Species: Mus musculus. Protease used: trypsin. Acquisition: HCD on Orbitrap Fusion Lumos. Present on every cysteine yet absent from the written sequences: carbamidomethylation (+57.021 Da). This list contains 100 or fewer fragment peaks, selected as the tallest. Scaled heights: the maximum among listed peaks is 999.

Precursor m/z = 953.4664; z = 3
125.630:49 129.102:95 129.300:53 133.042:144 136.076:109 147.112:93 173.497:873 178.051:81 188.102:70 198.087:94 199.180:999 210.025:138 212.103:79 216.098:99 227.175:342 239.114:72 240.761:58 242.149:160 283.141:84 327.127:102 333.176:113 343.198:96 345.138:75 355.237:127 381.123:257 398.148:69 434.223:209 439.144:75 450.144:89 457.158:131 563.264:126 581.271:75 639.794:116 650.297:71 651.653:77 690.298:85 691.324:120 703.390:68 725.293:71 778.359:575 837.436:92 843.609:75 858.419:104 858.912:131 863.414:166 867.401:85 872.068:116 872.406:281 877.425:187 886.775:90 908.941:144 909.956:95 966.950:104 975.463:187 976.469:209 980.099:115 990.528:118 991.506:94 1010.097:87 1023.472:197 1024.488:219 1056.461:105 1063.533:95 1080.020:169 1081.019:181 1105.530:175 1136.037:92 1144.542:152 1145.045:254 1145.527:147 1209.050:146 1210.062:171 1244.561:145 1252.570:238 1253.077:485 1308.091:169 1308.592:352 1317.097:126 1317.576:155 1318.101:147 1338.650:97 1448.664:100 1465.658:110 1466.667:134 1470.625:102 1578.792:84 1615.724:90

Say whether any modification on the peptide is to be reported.
No, none.

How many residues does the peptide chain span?
Number of residues: 25.

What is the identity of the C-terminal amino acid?
Lysine, symbol K.

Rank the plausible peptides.
1. LIQSEEINDTHIQTMDLVSQETGEK (99%)

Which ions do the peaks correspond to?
[(129.10, "y(1)-H2O"), (147.11, "y(1)"), (199.18, "a(2)"), (227.18, "b(2)"), (327.13, "internal QSE-H2O"), (333.18, "y(3)"), (343.20, "internal IQT"), (345.14, "internal QSE"), (355.24, "b(3)"), (434.22, "y(4)"), (563.26, "y(5)"), (691.32, "y(6)"), (778.36, "y(7)"), (858.42, "y(15)++"), (877.43, "y(8)"), (908.94, "y(16)++"), (990.53, "y(9)"), (1023.47, "y(18)++"), (1024.49, "b(9)-H2O"), (1080.02, "y(19)++"), (1105.53, "y(10)"), (1136.04, "y(20)-NH3++"), (1144.54, "y(20)++"), (1145.05, "y(20)++ 13C"), (1209.05, "y(21)++"), (1252.57, "y(22)++"), (1253.08, "y(22)++ 13C"), (1308.09, "y(23)-NH3++"), (1308.59, "y(23)-NH3++ 13C"), (1448.66, "y(13)-NH3"), (1465.66, "y(13)"), (1466.67, "y(13) 13C"), (1578.79, "y(14)")]

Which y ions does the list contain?
y1, y3, y4, y5, y6, y7, y8, y9, y10, y13, y14, y15, y16, y18, y19, y20, y21 and y22.